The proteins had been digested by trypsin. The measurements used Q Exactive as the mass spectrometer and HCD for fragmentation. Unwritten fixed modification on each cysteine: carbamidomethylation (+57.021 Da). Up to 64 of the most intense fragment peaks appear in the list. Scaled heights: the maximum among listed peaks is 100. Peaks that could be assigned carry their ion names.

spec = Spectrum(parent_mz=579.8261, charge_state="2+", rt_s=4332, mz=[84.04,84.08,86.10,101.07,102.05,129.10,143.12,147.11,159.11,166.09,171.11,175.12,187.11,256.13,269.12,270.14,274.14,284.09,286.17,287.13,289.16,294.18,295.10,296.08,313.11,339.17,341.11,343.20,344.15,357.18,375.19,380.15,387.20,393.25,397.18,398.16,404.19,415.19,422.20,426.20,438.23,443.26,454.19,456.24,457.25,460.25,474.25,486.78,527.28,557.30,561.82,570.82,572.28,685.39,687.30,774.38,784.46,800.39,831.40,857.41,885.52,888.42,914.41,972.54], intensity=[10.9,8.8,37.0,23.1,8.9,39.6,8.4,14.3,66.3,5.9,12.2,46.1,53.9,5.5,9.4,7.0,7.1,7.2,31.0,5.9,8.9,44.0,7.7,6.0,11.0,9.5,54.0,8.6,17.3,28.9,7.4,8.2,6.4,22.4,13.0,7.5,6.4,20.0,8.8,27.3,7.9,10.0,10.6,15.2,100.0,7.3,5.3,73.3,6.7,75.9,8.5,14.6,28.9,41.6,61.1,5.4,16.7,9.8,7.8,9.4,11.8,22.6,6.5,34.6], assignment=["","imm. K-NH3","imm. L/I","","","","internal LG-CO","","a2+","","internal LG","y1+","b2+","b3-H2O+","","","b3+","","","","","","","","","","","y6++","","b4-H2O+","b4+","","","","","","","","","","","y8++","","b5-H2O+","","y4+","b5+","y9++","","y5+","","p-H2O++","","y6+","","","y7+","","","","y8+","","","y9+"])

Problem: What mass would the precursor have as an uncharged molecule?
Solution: That works out to 1157.638 Da: (m/z − 1.00728) × 2.

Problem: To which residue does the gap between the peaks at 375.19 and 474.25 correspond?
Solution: The interval measures 99.06 and matches valine (V), residue mass 99.07.

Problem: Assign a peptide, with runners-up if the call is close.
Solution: SVSTVKPLGDR (99%)

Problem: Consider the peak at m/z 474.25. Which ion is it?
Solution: The ion observed at m/z 474.25 is b5+. It represents the first 5 residues (SVSTV), charge 1+.

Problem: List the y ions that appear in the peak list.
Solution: y1, y4, y5, y6, y7, y8 and y9.